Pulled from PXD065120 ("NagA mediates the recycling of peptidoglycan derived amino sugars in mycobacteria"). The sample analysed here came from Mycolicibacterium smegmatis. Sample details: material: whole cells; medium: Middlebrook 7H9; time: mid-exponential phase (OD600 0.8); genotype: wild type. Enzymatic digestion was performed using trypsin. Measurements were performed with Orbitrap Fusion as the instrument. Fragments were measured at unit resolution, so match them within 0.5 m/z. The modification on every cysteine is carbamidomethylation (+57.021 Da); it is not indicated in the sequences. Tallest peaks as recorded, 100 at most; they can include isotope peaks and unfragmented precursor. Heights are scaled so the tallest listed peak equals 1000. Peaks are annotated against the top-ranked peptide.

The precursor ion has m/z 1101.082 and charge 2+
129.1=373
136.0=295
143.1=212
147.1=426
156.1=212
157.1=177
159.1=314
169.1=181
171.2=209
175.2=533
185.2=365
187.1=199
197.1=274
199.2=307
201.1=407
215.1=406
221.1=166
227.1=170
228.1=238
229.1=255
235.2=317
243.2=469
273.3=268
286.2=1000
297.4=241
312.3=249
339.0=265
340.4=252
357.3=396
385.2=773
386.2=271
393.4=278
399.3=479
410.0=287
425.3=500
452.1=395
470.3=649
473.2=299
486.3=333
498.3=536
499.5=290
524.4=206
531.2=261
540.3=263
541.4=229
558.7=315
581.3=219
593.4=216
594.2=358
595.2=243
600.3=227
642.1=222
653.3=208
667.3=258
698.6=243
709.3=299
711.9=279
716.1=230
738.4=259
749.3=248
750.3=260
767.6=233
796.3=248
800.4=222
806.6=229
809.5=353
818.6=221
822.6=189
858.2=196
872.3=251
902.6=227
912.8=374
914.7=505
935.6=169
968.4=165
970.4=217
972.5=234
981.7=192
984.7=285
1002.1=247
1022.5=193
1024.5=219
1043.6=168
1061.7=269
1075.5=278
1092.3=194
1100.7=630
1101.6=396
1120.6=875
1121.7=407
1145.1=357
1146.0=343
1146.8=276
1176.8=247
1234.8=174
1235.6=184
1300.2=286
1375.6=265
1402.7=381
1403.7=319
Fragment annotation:
- 175.2: y_1
- 312.3: y_2
- 425.3: y_3
- 540.3: y_4
- 738.4: y_6
- 1120.6: y_10
- 1234.8: y_11
- 1402.7: y_13
- 187.1: b_2
- 286.2: b_3
- 385.2: b_4
- 498.3: b_5
- 1235.6: b_13
- 169.1: b_2-H2O
- 159.1: a_2
- 357.3: a_4
- 470.3: a_5
- 1092.3: prec-H2O++
- 386.2: b_4 M+1
- 1121.7: y_10 M+1
- 1403.7: y_13 M+1
Proposed sequence: ADVVLAETPANPGLDVVDLHR (prob. 99%)
Mods: none
Chemical formula: C96H157N27O32
Intensity explained: 28%
Source protein: Cys/Met metabolism pyridoxal-phosphate-dependent enzyme (MSMEI_2334, I7FZX1)
Residues: 136-156
Organism: Mycolicibacterium smegmatis
Observed mass: 2200.149 Da
Order taken from the database: A1-D2, A6-T8, P9-A10, P12-G13, L14-D15